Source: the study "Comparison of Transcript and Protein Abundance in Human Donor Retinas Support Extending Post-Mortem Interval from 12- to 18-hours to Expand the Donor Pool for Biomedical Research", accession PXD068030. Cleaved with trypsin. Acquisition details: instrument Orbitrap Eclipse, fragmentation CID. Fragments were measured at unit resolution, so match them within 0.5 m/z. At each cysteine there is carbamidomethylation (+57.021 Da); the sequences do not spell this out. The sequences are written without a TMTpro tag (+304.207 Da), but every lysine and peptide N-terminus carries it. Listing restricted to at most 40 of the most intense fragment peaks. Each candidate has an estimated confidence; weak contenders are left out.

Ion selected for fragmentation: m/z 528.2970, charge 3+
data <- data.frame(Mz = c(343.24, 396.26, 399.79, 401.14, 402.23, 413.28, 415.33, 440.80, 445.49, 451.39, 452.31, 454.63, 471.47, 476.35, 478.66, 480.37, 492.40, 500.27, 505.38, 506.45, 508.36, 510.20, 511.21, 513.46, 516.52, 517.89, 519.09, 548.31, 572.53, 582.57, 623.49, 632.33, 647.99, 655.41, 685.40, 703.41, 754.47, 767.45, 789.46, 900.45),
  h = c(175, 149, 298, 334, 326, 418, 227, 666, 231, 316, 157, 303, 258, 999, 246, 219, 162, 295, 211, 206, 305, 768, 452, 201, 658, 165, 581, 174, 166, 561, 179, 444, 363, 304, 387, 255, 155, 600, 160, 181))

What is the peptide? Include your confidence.
* SIFDIATELNR	0.99

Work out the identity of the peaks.
476.35 b6++ | 440.80 b5++ | 767.45 b4 | 632.33 y5 | 647.99 b9++ | 703.41 y6 | 505.38 b2 | 517.89 b7-H2O++

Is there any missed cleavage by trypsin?
The peptide contains none.